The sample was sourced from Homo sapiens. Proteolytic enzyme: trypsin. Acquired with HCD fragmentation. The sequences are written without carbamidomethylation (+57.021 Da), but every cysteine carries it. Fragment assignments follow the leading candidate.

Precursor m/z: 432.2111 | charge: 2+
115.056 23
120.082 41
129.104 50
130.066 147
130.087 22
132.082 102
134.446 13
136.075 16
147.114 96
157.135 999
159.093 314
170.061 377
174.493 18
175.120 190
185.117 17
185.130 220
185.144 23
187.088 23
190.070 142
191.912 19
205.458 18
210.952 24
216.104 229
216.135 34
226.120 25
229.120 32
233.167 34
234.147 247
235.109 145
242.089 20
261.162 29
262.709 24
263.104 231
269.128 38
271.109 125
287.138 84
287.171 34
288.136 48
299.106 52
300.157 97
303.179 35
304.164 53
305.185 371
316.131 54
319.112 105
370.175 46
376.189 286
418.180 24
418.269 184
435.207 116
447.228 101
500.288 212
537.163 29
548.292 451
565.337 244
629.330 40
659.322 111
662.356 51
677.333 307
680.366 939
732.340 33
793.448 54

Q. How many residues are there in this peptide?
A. It has 6 residues.

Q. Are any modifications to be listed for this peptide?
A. Modifications to report: none.

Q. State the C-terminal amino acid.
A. Residue: arginine (R).

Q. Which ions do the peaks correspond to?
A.
- 175.120: y1 +R
- 304.164: y2 +E
- 435.207: y3 +M
- 548.292: y4 +L
- 677.333: y5 +E
- 316.131: b2 +WE
- 287.138: y2-NH3
- 418.180: y3-NH3
- 659.322: y5-H2O
- 288.136: a2
- 159.093: immonium W

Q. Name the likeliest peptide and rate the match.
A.
1. WELMER (0.99)

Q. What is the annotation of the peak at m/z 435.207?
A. The ion observed at m/z 435.207 is y3. It represents the last 3 residues (MER), charge 1+.